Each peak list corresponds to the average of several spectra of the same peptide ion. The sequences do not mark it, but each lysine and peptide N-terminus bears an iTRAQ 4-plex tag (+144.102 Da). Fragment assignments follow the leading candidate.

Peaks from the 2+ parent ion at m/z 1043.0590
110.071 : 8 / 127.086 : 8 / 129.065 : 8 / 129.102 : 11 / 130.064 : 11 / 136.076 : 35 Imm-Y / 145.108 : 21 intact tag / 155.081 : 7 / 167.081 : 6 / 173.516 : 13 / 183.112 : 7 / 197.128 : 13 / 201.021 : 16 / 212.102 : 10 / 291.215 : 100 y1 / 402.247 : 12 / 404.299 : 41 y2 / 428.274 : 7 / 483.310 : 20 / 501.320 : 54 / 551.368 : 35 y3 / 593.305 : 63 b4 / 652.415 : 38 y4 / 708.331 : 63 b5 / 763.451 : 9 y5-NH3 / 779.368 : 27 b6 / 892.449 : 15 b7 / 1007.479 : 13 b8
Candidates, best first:
  LYGDDALDNALQTFIK - 99%
Modifications: only the fixed ones | Molecular formula: C89[13C]6H149N21[15N]2O29 | Intensity explained: 69% | Bond coverage: 9 of 15 | Order not shown by the fragments: L1-D4, N9-Q12

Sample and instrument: Derived from Plasmodium falciparum. Peptide fragmentation: HCD.